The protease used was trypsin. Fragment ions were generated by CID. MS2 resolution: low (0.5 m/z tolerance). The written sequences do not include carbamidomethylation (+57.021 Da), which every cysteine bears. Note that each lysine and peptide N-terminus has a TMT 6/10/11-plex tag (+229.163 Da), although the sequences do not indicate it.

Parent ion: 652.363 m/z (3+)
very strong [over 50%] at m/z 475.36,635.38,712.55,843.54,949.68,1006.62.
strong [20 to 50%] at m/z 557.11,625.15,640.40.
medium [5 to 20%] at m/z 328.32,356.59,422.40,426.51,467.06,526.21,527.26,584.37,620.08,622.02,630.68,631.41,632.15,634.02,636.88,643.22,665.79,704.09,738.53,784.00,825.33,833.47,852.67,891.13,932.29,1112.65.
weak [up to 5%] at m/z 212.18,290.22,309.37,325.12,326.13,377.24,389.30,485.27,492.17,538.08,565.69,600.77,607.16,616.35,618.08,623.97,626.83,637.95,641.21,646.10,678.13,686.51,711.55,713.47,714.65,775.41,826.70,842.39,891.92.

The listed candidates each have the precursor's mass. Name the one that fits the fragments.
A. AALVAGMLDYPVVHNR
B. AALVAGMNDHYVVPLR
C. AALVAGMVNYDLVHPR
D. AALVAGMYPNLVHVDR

Choice D (AALVAGMYPNLVHVDR).

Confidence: 99%
Peak labels: y2+ 290.22, b5++ 328.32, y3+ 389.30, y8++ 475.36, y4+ 526.21, y4+ isotope 527.26, y9++ 557.11, b4+ 584.37, y5+ 625.15, b11++ 665.79, y12++ 686.51, b6+ 712.55, b6+ isotope 713.47, y6+ 738.53, b14++ 833.47, b7+ 843.54, y7+ 852.67, b15++ 891.13, y8+ 949.68, b8+ 1006.62, y9+ 1112.65